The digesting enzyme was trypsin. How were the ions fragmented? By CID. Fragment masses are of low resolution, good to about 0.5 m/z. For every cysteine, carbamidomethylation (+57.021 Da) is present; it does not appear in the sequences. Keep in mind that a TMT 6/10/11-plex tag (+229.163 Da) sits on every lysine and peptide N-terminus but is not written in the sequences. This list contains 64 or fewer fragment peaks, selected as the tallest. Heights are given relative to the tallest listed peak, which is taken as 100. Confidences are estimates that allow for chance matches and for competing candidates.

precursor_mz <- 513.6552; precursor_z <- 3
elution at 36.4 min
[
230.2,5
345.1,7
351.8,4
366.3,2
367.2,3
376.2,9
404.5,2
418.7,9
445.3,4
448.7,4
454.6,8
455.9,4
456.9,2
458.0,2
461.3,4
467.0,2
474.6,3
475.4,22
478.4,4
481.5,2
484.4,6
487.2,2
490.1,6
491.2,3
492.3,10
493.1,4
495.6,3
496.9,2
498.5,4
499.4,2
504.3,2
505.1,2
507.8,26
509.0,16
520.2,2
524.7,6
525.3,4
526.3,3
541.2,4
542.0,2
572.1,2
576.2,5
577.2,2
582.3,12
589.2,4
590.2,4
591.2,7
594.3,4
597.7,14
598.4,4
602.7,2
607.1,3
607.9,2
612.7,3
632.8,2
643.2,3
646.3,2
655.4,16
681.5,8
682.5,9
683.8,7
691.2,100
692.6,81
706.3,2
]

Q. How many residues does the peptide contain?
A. A total of 7 residues.

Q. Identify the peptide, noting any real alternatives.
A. DLNAYKK
Confidence: secure

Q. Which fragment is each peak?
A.
y1+: 376.2
y6++: 597.7
b6++: 582.3
precursor-H2O+++: 507.8

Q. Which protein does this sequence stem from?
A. Sorting nexin-30 (Snx30, Q8CE50), residues 207 to 213.

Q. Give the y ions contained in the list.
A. y1 and y6.